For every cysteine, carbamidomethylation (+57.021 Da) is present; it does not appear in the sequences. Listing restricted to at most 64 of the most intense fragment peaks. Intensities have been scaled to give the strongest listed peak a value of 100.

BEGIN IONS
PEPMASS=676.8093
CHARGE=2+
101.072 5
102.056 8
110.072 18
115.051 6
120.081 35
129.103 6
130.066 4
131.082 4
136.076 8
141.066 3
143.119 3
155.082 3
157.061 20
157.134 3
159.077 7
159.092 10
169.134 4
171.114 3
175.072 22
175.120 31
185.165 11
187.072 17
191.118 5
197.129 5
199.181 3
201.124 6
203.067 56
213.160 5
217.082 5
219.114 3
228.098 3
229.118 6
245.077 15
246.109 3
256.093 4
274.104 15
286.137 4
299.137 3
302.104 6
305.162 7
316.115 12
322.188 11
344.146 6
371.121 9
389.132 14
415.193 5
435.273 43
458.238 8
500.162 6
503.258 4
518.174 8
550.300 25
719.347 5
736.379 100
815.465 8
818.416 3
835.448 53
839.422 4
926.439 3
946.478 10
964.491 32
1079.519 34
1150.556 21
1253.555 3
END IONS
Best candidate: SDADEVWDLFR [high]
Formula: C60H85N15O21; Calculated mass: 1351.6044 Da; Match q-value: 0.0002; Measured neutral mass: 1351.604 Da; Order not shown by the fragments: S1-D2
What each peak is:
102.056	Imm-E
120.081	Imm-F
159.077	internal-DA-28
159.092	Imm-W
175.072	a2
175.120	y1
187.072	internal-DA
201.124	internal-EV-28
203.067	b2
217.082	internal-DE-28
229.118	internal-EV
245.077	internal-DE
246.109	a3
256.093	b3-18
274.104	b3
305.162	y2-17
316.115	internal-ADE
322.188	y2
344.146	internal-DEV
371.121	b4-18
389.132	b4
435.273	y3
500.162	b5-18
518.174	b5
550.300	y4
719.347	y5-17
736.379	y5
818.416	y6-17
835.448	y6
946.478	y7-18
964.491	y7
1079.519	y8
1150.556	y9

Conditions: Biological source: Streptomyces rimosus subsp. rimosus. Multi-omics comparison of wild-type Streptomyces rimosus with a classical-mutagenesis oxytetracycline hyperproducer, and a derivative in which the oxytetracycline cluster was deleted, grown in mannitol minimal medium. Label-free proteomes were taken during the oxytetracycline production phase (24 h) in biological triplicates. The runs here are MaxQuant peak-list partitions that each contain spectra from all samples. Conditions of this sample: material: cells. Enzymatic digestion was performed using trypsin. Analysis was carried out on Q Exactive HF. These are deconvoluted peaks, so an ion of higher charge, the precursor included, can appear at its 1+ m/z.